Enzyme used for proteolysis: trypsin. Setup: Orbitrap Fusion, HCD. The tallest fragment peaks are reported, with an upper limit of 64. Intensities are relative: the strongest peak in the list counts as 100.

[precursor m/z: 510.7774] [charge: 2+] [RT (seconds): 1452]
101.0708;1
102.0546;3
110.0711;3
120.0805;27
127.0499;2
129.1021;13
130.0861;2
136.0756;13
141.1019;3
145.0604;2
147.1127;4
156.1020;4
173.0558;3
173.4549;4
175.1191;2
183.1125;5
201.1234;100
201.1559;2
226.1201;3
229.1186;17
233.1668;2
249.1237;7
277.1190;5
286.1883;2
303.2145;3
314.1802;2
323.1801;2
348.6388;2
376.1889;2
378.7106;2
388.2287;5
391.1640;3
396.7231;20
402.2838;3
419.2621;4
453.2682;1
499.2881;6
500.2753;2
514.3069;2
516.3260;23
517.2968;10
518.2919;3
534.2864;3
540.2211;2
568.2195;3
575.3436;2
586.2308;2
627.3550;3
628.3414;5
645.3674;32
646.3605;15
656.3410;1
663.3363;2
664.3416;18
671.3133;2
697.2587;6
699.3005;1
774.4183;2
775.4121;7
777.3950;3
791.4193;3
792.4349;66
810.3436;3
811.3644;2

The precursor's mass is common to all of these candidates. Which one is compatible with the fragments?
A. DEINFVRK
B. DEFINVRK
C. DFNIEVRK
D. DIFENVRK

DIFENVRK, option D.

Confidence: 99%
Marked peaks: 147.1127 y1 +K, 303.2145 y2 +R, 402.2838 y3 +V, 516.3260 y4 +N, 645.3674 y5 +E, 792.4349 y6 +F, 396.7231 y6++, 453.2682 y7++ +I, 229.1186 b2 +DI, 376.1889 b3 +F, 129.1021 y1-H2O, 130.0861 y1-NH3, 286.1883 y2-NH3, 627.3550 y5-H2O, 628.3414 y5-NH3, 314.1802 y5-H2O++, 774.4183 y6-H2O, 775.4121 y6-NH3, 201.1234 a2, 249.1237 int(FE-CO), 277.1190 int(FE), 391.1640 int(FEN), 102.0546 imm. E, 120.0805 imm. F